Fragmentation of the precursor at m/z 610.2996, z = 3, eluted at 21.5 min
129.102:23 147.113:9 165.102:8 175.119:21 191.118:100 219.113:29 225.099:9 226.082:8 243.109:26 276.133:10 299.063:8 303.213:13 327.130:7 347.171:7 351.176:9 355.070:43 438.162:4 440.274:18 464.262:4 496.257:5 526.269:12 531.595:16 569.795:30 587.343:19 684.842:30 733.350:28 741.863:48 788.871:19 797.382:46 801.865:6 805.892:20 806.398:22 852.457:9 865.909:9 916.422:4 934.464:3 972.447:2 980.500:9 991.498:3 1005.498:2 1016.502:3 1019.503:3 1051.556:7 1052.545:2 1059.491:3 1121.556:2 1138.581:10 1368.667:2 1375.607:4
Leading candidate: AFQNTESAQQHFHRK (firm)
Mods: none
Monoisotopic mass: 1827.8765 Da
Intensity explained: 69%
Bonds covered: 10 of 14
Residues the ladder does not order: A1-F2, T5-E6, A8-Q9, Q10-H11
Identified fragments: 147.113 -> y1 | 303.213 -> y2 | 440.274 -> y3 | 587.343 -> y4 | 852.457 -> y6 | 1051.556 -> y8 | 1138.581 -> y9 | 569.795 -> y9++ | 1368.667 -> y11 | 684.842 -> y11++ | 741.863 -> y12++ | 805.892 -> y13++ | 219.113 -> b2 | 347.171 -> b3 | 129.102 -> y1-H2O | 1121.556 -> y9-NH3 | 733.350 -> y12-NH3++ | 797.382 -> y13-NH3++ | 191.118 -> a2 | 243.109 -> int(QN) | 276.133 -> int(FQ) | 806.398 -> y13++ isotope

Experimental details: Biological source: Mus musculus. Sample conditions: material: nuclear extract; extract: GFP-trap immunoprecipitate. Proteolysis was carried out with trypsin. The measurements used Q Exactive HF-X as the mass spectrometer and HCD for fragmentation.